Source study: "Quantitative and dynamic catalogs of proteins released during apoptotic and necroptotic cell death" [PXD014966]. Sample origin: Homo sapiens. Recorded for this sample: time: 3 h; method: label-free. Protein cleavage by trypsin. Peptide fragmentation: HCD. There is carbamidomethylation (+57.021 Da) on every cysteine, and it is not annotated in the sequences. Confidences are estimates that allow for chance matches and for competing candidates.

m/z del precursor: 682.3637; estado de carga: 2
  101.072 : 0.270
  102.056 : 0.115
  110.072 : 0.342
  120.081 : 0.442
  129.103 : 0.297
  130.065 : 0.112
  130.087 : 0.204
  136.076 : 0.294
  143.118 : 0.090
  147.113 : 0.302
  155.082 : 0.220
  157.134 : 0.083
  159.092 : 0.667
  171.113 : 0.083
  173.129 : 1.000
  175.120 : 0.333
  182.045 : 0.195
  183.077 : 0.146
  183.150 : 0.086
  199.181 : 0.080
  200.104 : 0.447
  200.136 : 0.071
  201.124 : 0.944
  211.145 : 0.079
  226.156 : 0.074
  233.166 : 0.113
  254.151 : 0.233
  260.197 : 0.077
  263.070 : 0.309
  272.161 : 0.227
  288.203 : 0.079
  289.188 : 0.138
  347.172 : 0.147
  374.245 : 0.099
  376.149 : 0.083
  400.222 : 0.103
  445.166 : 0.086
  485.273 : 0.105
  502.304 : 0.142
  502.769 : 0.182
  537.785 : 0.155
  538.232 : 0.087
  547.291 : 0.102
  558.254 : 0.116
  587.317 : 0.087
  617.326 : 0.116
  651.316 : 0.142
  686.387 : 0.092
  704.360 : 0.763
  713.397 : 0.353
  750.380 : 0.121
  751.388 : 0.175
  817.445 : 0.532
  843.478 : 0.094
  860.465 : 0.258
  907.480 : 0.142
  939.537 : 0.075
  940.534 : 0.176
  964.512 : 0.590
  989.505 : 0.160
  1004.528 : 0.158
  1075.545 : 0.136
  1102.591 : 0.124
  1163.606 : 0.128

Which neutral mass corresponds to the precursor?
Neutral mass: 1362.713 Da; formula: (m/z − 1.00728) × 2.

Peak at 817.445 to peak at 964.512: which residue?
The difference is 147.067, which corresponds to phenylalanine (F), residue mass 147.068.

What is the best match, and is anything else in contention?
SLAQFISDQNIK (0.99)

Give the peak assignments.
147.113: y_1
260.197: y_2
374.245: y_3
502.304: y_4
617.326: y_5
704.360: y_6
817.445: y_7
964.512: y_8
1163.606: y_10
201.124: b_2
272.161: b_3
400.222: b_4
547.291: b_5
129.103: y_1-H2O
130.087: y_1-NH3
485.273: y_4-NH3
1075.545: y_9-NH3
537.785: y_9-H2O^2
254.151: b_3-H2O
173.129: a_2
200.104: int(AQ)
347.172: int(AQF)
445.166: int(SDQN)
101.072: imm. Q
120.081: imm. F

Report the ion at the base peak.
m/z 173.129 is a_2: the first 2 residues (SL), charge 1+, minus CO.

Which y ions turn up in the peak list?
y1, y2, y3, y4, y5, y6, y7, y8 and y10.

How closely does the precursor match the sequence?
The m/z should be 682.3644 in theory, so the error is -1.1 ppm.

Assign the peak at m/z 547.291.
What appears at m/z 547.291 is b_5, namely the first 5 residues (SLAQF), charge 1+.